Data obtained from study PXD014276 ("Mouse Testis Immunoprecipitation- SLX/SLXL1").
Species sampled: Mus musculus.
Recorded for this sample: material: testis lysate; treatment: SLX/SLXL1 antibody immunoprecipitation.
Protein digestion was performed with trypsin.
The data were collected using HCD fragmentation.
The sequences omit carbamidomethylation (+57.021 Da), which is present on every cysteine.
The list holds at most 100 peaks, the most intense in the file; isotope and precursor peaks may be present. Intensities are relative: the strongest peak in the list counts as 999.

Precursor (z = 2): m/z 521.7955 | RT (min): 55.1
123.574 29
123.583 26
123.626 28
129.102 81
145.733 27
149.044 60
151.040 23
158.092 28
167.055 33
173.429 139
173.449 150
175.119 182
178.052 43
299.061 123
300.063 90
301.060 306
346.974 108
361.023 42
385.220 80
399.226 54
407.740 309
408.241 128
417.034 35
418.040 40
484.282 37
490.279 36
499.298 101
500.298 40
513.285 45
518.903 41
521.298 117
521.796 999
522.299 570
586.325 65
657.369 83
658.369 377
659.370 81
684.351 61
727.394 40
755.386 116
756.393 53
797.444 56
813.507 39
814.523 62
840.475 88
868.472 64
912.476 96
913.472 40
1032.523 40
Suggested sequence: LDRPAMALR, confident, 99%
Modified residues: none | Elemental formula: C44H79N15O12S | Monoisotopic mass: 1041.5753 Da | Protein: Inactive peptidyl-prolyl cis-trans isomerase FKBP6 (Fkbp6, Q91XW8) | Organism: Mus musculus
Peak assignments:
y1-NH3	158.092
y1	175.119
b3	385.220
y7-NH3 2+	399.226
y7 2+	407.740
y7 2+ iso1	408.241
y4	490.279
precursor-NH3 2+	513.285
precursor 2+	521.796
precursor 2+ iso1	522.299
y6	658.369
y6 iso1	659.370
b6	684.351
a7	727.394
b7	755.386
b7 iso1	756.393
y7-NH3	797.444
a8	840.475
b8	868.472
y8-NH3	912.476
y8-NH3 iso1	913.472